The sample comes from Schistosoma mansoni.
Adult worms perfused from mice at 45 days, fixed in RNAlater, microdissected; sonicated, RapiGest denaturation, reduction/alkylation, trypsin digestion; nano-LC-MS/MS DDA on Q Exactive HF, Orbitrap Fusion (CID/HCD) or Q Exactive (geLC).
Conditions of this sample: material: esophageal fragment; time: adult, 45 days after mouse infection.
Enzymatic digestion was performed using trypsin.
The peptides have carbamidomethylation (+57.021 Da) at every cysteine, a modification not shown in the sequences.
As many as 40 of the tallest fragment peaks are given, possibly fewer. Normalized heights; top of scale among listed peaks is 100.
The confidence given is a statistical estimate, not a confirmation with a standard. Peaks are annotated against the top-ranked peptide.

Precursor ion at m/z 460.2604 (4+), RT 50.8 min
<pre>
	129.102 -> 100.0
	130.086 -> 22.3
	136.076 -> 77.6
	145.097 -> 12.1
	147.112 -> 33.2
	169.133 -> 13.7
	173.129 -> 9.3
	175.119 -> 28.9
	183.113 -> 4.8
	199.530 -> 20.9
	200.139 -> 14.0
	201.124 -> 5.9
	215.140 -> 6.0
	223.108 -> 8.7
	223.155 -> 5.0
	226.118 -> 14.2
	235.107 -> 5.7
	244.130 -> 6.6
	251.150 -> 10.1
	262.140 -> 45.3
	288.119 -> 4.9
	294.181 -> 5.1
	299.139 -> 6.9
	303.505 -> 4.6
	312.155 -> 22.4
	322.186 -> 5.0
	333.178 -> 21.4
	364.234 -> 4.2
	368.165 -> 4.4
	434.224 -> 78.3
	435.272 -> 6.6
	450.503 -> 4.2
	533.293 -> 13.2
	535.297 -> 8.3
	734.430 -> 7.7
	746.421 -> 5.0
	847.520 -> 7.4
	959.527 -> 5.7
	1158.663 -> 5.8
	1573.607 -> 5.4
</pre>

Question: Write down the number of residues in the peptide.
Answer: It has 17 residues.

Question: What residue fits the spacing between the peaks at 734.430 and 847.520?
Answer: It works out to 113.090, which fits leucine or isoleucine (L/I) (residue mass 113.084).

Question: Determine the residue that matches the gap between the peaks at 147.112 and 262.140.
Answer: For a gap of 115.028, the match is aspartate (D), with residue mass 115.027.

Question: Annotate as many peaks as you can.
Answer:
y1 147.112
y2 262.140
y3 333.178
y4 434.224
y5 533.293
b2 200.139
b7 734.430
b8 847.520
b11 1158.663
y1-H2O 129.102
y1-NH3 130.086
y2-H2O 244.130
b2-NH3 183.113
int(TAD) 288.119
int(PVD) 312.155
int(AIH) 322.186
int(IHL) 364.234
int(AIHL) 435.272

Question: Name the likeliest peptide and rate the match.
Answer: AKNVAIHLPVDFVTADK 99%

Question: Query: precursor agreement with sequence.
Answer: Computed m/z 460.2597, giving +1.5 ppm error.